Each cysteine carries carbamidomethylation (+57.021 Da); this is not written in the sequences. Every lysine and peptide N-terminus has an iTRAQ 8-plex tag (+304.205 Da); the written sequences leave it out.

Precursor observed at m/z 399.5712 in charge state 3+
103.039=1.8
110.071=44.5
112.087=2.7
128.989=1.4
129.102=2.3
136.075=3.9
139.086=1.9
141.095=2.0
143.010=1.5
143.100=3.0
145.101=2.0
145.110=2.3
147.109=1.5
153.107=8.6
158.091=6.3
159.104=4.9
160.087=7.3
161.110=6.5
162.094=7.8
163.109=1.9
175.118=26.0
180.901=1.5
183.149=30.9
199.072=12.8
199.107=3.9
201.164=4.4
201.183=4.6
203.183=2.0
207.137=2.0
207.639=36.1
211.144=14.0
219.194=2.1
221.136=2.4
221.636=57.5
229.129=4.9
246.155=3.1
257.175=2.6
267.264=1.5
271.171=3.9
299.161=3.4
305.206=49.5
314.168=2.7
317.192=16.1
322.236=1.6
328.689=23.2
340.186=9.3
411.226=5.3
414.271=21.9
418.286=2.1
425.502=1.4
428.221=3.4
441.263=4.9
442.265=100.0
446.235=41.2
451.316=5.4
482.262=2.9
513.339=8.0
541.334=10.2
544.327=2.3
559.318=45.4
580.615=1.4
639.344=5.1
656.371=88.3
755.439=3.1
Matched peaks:
m/z 175.118: y(1)
m/z 246.155: y(2)
m/z 317.192: y(3)
m/z 446.235: y(4)
m/z 559.318: y(5)
m/z 656.371: y(6)
m/z 328.689: y(6)++
m/z 755.439: y(7)
m/z 442.265: b(1)
m/z 221.636: b(1)++
m/z 541.334: b(2)
m/z 271.171: b(2)++
m/z 158.091: y(1)-NH3
m/z 229.129: y(2)-NH3
m/z 428.221: y(4)-H2O
m/z 639.344: y(6)-NH3
m/z 414.271: a(1)
m/z 513.339: a(2)
m/z 183.149: internal PL-CO
m/z 211.144: internal PL
m/z 314.168: internal LEA
m/z 340.186: internal PLE
m/z 411.226: internal PLEA
m/z 482.262: internal PLEAA
m/z 110.071: immonium H
m/z 112.087: immonium R-NH3
m/z 305.206: whole tag
Potential peptides:
  HVPLEAAR	firm
Chemical formula: C46[13C]7H89N16[15N]O14
Monoisotopic mass: 1195.6980 Da
Bonds covered: 7 of 7
Measured neutral mass: 1195.692 Da
Residues the ladder does not order: none

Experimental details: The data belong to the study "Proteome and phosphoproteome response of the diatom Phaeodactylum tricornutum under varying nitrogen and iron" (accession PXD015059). Organism of origin: Phaeodactylum tricornutum. The data come from LTQ Orbitrap Velos.